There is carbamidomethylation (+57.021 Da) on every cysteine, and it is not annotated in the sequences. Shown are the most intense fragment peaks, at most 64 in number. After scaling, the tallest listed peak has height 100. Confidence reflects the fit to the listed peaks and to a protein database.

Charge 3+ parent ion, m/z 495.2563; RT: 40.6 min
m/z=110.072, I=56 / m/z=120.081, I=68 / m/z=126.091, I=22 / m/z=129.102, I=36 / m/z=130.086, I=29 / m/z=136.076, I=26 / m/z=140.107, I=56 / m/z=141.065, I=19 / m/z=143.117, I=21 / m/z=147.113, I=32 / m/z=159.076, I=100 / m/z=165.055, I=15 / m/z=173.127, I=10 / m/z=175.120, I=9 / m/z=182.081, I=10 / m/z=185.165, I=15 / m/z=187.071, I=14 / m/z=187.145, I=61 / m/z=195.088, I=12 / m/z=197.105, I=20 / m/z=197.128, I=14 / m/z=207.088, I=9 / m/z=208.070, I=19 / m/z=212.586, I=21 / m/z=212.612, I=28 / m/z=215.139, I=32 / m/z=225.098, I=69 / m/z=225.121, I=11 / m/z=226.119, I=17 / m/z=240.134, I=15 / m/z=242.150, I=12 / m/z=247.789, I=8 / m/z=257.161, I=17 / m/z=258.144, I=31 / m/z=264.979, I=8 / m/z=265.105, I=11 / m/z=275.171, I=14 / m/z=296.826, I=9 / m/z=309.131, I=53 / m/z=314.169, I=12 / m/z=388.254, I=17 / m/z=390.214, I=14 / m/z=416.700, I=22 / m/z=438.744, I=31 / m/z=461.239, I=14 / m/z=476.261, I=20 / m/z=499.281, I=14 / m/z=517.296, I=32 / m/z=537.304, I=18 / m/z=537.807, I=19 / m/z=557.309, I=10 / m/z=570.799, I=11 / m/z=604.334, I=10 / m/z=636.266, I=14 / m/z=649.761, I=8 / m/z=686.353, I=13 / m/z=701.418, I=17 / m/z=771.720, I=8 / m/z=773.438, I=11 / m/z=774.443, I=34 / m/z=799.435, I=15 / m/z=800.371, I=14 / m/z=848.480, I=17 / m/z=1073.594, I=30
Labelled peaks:
147.11 y1 +K
275.17 y2 +Q
388.25 y3 +I
517.30 y4 +E
701.42 y5 +K[Propionyl]
848.48 y6 +F
1073.59 y8 +PQ
537.30 y8^2
187.07 b2 +DA
636.27 b6
129.10 y1-H2O
130.09 y1-NH3
257.16 y2-H2O
258.14 y2-NH3
499.28 y4-H2O
159.08 a2
461.24 int FK[Propionyl]E
557.31 int PQFK[Propionyl]
686.35 int PQFK[Propionyl]E
799.44 int PQFK[Propionyl]EI
110.07 immonium H
120.08 immonium F
537.81 y8^2 isotope
Best candidate: DASHPQFK[Propionyl]EIQK
Certainty: very likely
Modifications: propionylation on K8; Formula: C66H102N18O21; Calculated mass: 1482.7467 Da; Precursor error: +0.3 ppm; Share of listed intensity explained: 43%; Organism: Mus musculus; Order not shown by the fragments: D1-A2, S3-H4, P5-Q6

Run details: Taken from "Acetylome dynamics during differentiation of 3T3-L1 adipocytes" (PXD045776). Organism(s): Mus musculus. Experimental condition: strain: 3T3-L1; material: differentiating adipocyte cells; extract: acetyl-lysine peptide immunoaffinity enrichment. Proteins were cut into peptides with trypsin. Instrument of acquisition: Q Exactive HF.